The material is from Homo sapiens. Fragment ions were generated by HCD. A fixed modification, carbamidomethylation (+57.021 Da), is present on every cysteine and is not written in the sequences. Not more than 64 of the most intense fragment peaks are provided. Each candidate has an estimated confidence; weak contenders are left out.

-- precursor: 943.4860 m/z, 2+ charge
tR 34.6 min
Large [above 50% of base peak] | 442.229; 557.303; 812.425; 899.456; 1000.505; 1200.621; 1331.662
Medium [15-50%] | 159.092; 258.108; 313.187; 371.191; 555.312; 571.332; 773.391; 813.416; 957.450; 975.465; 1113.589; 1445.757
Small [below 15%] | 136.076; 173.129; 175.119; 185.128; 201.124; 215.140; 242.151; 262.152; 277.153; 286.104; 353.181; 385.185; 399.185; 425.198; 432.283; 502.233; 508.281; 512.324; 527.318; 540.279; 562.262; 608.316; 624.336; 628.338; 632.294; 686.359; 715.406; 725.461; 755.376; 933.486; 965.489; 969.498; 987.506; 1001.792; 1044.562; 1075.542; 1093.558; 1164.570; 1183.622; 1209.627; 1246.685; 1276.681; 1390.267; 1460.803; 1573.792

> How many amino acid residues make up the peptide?
It contains 18 residues.

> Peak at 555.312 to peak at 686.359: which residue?
Subtraction gives 131.047, which matches the residue mass of methionine (M) (131.040).

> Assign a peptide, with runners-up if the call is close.
1) AIQEIMSLTSPSAPPTSR - confident

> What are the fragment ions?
{"1000.505": "y10+", "812.425": "y8+", "557.303": "y5+", "1331.662": "y13+", "1200.621": "y12+", "442.229": "b4+", "899.456": "y9+", "371.191": "int(IQE)", "555.312": "b5+", "258.108": "int(QE)", "1113.589": "y11+", "313.187": "b3+", "773.391": "b7+", "173.129": "int(SL-CO)", "628.338": "y6+", "1573.792": "y15+", "540.279": "y5-NH3+", "527.318": "a5+", "262.152": "y2+", "755.376": "b7-H2O+", "175.119": "y1+", "502.233": "int(QEIM)", "686.359": "b6+", "969.498": "b9-H2O+", "215.140": "int(LT)", "353.181": "int(PSAP)", "242.151": "int(IQ)", "425.198": "b4-NH3+", "201.124": "int(SL)", "185.128": "b2+"}

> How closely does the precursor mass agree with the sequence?
That is an error of -2.2 ppm, since the calculated m/z is 943.4880.

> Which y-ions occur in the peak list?
y1, y2, y5, y6, y8, y9, y10, y11, y12, y13 and y15.